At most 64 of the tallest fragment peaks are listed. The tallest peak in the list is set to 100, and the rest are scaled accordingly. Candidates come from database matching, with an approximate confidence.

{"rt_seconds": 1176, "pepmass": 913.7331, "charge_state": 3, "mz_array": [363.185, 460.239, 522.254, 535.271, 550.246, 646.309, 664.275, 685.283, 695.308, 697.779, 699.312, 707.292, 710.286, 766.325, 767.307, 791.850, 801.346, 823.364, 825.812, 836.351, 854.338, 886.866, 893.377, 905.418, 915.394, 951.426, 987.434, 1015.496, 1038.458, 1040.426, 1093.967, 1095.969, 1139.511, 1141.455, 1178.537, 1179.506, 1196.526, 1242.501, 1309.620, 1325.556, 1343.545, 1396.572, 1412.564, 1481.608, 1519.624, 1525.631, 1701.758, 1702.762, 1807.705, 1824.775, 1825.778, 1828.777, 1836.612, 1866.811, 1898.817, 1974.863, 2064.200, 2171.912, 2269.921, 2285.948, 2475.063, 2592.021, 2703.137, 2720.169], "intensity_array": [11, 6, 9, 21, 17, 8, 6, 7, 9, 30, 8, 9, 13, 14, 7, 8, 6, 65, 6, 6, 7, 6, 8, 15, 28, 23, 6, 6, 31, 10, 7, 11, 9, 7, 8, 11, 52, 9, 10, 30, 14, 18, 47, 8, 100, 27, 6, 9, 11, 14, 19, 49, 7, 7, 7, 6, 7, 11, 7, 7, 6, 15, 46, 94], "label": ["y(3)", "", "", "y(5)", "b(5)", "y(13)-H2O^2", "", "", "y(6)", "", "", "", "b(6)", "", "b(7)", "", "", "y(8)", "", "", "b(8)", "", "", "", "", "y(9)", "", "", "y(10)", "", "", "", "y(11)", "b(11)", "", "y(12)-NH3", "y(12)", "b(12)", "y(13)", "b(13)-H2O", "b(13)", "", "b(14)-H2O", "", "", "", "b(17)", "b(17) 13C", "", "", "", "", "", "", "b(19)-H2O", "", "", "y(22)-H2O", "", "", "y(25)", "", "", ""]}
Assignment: YTDGIC(cam)GSGETTTSLGTSQGAC(cam)TADTK
Reliability: firm, 99%
Also possible: none close
Calculated mass: 2738.1647 Da; Mass error: +4.7 ppm; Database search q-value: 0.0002; Precursor neutral mass: 2738.177 Da

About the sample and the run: The sample is from Phytophthora nicotianae. Sample conditions: material: zoospore flagella membrane fraction; time: zoospore stage; medium: V8 liquid medium, then 2% water agar for 7 days, zoospores released in water; extract: membrane-enriched (Mem-PER), SDS-PAGE gel band in-gel tryptic digest. Protein digestion was performed with trypsin. Data acquired on timsTOF Pro.